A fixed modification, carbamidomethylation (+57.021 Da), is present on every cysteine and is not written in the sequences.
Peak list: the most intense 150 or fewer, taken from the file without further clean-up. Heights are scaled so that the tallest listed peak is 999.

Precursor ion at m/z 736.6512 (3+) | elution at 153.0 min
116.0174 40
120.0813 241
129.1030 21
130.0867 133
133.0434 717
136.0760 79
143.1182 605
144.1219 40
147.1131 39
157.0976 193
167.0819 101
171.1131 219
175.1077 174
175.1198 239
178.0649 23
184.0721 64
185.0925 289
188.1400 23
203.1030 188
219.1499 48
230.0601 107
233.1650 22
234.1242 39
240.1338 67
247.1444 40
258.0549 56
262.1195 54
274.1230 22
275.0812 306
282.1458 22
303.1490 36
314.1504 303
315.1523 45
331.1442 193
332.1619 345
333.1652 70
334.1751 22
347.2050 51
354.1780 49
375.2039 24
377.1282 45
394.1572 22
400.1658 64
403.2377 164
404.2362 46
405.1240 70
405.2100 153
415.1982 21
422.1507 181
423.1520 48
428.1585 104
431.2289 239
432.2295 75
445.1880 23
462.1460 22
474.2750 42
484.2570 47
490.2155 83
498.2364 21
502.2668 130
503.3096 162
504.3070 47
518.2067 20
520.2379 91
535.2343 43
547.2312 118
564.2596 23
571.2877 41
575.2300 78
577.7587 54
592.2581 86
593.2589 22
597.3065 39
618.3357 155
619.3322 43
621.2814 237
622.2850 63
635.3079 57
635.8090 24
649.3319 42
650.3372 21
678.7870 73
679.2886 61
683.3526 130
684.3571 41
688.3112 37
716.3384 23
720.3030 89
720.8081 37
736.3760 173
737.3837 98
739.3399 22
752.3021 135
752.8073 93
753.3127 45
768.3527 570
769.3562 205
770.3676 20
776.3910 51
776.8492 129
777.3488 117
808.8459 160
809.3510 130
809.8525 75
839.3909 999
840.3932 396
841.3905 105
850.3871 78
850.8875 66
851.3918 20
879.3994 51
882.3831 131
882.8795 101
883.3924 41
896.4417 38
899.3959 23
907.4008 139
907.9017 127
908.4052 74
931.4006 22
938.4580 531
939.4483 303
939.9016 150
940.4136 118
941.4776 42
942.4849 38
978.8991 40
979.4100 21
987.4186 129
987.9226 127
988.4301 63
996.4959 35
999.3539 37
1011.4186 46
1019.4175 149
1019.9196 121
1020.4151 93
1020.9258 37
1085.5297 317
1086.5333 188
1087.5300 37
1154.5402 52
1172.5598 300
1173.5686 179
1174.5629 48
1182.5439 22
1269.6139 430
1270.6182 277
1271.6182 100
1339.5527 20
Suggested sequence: GLCNFLM[Oxidation]SDEEYDDRTAR 0.99
Modified residues: oxidation on M7
Elemental formula: C90H138N26O35S2
Calculated monoisotopic mass: 2206.9259 Da
Precursor mass error: +2.6 ppm
Matched intensity: 33%
Cleavages seen: 11 of 17
Observed mass: 2206.932 Da
Order not fixed by the main ion series: G1-L2, S8-D9, E10-D13, T16-A17
Peak identities:
  175.1198 y1
  347.2050 y3
  503.3096 y4
  618.3357 y5
  577.7587 y9++
  678.7870 y11++
  752.3021 y12++
  808.8459 y13++
  882.3831 y14++
  1019.4175 y16++
  171.1131 b2
  331.1442 b3
  445.1880 b4
  592.2581 b5
  716.3384 y6-NH3
  879.3994 y7-NH3
  1339.5527 y11-NH3
  720.3030 y12-CH4SO++
  776.8492 y13-CH4SO++
  850.3871 y14-CH4SO++
  987.4186 y16-CH4SO++
  428.1585 b4-NH3
  575.2300 b5-NH3
  688.3112 b6-NH3
  143.1182 a2
  303.1490 a3
  564.2596 a5
  375.2039 int. NFL
  422.1507 int. CNF
  535.2343 int. LCNF
  120.0813 imm. F
  133.0434 imm. C(cam)
  136.0760 imm. Y
  144.1219 a2 iso1
  423.1520 int. CNF iso1
  593.2589 b5 iso1
  679.2886 y11++ iso1
  720.8081 y12-CH4SO++ iso1
  752.8073 y12++ iso1
  753.3127 y12++ iso2
  777.3488 y13-CH4SO++ iso1
  809.3510 y13++ iso1
  809.8525 y13++ iso2
  850.8875 y14-CH4SO++ iso1
  851.3918 y14-CH4SO++ iso2
  882.8795 y14++ iso1
  987.9226 y16-CH4SO++ iso1
  988.4301 y16-CH4SO++ iso2
  1019.9196 y16++ iso1
  1020.4151 y16++ iso2
  1020.9258 y16++ iso3

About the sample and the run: The sample was obtained from Homo sapiens. Sample conditions: strain: HEK293T; material: cells; method: Q Exactive, data-dependent MS/MS. Protease for the digest: trypsin. These are HCD spectra.